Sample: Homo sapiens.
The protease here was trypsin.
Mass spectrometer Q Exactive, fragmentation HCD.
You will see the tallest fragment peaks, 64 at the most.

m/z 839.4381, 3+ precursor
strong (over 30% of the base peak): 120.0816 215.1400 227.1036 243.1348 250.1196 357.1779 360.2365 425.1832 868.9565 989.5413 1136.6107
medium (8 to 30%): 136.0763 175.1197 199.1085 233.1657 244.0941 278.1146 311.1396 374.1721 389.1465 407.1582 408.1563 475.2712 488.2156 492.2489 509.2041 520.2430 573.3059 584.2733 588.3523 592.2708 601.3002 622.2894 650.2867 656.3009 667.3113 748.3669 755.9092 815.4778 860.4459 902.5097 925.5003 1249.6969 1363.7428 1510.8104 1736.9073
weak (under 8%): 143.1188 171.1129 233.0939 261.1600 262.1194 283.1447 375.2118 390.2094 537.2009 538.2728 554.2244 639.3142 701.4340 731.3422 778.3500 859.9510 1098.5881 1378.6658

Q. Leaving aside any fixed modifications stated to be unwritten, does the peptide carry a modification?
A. Yes. To report: carbamidomethylation on K19.

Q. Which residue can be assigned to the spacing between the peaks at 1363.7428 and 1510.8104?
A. The two peaks differ by 147.0676; this matches phenylalanine (F), residue mass 147.0684.

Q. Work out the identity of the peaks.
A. 120.08 -> imm(F); 136.08 -> imm(Y); 175.12 -> y1; 199.11 -> internal PE-CO; 215.14 -> a2; 227.10 -> internal PE; 233.17 -> internal FI-CO; 243.13 -> b2; 244.09 -> internal EN; 250.12 -> internal NY-CO; 261.16 -> internal FI; 262.12 -> internal FN; 278.11 -> internal NY; 283.14 -> internal YF-CO; 311.14 -> internal YF; 357.18 -> b3; 360.24 -> y2; 374.17 -> internal PEF; 389.15 -> internal ENY-H2O; 407.16 -> internal ENY; 425.18 -> internal NYF; 488.22 -> internal PEFN; 492.25 -> a4; 520.24 -> b4; 538.27 -> internal NYFI; 554.22 -> internal ENYF; 588.35 -> y4; 601.30 -> internal PEFNL; 639.31 -> a5; 650.29 -> b5-NH3; 667.31 -> b5; 701.43 -> y5; 748.37 -> internal PEFNLF; 755.91 -> y12++; 815.48 -> y6; 859.95 -> y14-H2O++; 860.45 -> y14-NH3++; 868.96 -> y14++; 902.51 -> y7; 925.50 -> y15++; 989.54 -> y8; 1136.61 -> y9; 1249.70 -> y10; 1363.74 -> y11; 1510.81 -> y12; 1736.91 -> y14

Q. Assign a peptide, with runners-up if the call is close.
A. LENYFIPEFNLFSSNLIDK(cam)R
Confidence: probable

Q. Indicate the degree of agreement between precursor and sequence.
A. The error is +7.0 ppm, given a calculated m/z of 839.4322.

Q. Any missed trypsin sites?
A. None present.